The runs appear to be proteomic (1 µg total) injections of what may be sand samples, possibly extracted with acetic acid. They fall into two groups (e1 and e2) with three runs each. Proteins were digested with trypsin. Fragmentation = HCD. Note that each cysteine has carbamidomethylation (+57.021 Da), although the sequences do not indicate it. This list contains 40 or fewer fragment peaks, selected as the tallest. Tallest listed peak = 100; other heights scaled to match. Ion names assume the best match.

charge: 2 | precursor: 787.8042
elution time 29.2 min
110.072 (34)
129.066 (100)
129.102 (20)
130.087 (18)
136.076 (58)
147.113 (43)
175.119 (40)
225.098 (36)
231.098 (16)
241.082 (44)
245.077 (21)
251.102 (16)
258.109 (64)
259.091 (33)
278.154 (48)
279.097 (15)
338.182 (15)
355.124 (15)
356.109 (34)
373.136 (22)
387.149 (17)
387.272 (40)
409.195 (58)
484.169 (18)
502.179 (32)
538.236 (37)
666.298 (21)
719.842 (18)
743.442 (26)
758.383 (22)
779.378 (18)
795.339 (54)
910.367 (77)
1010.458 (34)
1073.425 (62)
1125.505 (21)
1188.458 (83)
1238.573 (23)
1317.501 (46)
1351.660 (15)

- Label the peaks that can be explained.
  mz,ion
129.07,b2
129.10,y1-H2O
130.09,y1-NH3
136.08,imm. Y
147.11,y1
231.10,int EE-CO
241.08,int EE-H2O
245.08,int ED
251.10,int DY-CO
258.11,b3
259.09,int EE
278.15,y2
279.10,int DY
355.12,int DEQ-H2O
373.14,int DEQ
387.15,b4
409.20,y3
484.17,b5-H2O
502.18,b5
538.24,y4
666.30,y5
795.34,y6
910.37,y7
1073.43,y8
1188.46,y9
1317.50,y10

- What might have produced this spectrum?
  #1 GAEEDYDEQEMMK | 99%

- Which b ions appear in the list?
  b2, b3, b4 and b5.

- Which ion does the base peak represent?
  The ion observed at m/z 129.066 is b2. It represents the first 2 residues (GA), charge 1+.